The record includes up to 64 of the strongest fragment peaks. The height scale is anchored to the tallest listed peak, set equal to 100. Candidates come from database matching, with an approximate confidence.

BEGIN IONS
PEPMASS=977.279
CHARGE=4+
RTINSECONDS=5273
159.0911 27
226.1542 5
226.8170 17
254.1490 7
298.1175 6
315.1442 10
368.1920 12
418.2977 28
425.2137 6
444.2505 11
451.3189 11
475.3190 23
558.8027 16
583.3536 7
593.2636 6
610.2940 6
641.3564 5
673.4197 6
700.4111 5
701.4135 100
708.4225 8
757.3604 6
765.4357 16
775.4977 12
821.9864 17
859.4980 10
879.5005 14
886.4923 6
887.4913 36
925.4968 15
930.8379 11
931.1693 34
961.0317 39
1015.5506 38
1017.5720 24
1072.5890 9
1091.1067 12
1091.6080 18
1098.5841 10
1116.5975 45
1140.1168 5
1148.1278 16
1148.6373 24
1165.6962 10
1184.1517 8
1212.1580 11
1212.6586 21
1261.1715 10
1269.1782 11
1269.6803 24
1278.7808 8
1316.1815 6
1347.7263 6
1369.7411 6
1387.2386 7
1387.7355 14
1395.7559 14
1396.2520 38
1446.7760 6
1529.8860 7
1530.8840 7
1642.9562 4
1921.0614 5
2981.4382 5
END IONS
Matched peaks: 451.32: y1, 775.50: y4, 1165.70: y7, 583.35: y7++, 1278.78: y8, 708.42: y9++, 1529.89: y10, 1642.96: y11, 821.99: y11++, 879.50: y12++, 1921.06: y13, 961.03: y13++, 1017.57: y14++, 1091.11: y15++, 1148.13: y16++, 1212.16: y18++, 1269.18: y19++, 1395.76: y22++, 930.84: y22+++, 418.30: b1, 475.32: b2, 701.41: b4, 887.49: b5, 1015.55: b6, 1116.60: b7, 1369.74: b10, 1387.24: y22-NH3++, 1098.58: b7-H2O, 673.42: a4, 859.50: a5, 254.15: PGV internal, 315.14: WQ internal, 368.19: PGVN internal, 425.21: PGVNG internal, 159.09: Imm-W, 931.17: y22+++ isotope, 1091.61: y15++ isotope, 1148.64: y16++ isotope, 1212.66: y18++ isotope, 1269.68: y19++ isotope, 1387.74: y22-NH3++ isotope, 1396.25: y22++ isotope, 1530.88: y10 isotope
Peptide candidates:
1. [+304.2071]-LGPEWQTPGVNGANFIYDINHLAYRPNLK[+304.2071], probability 99%
Chemical formula: C168[13C]14H275N43[15N]4O48
Calculated monoisotopic mass: 3905.0874 Da
Backbone bonds with an ion: 20 of 28
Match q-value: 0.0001
Protein match: NADH-quinone oxidoreductase subunit I (nuoI, Q6MIR9)

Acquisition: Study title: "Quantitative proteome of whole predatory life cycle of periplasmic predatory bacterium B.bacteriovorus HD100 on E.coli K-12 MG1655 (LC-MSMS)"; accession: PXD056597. In terms of species, the sample is from Bdellovibrio bacteriovorus HD100. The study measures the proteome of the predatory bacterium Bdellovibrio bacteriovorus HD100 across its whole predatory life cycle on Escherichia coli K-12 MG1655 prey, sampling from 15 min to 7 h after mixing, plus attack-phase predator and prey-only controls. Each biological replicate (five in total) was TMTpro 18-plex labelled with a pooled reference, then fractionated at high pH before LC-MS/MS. Conditions of this sample: strain: HD100 and K-12 MG1655; material: cell pellet; genotype: wild type; medium: Ca/HEPES buffer. The peptides result from digestion with trypsin. The instrument used was Orbitrap Fusion Lumos.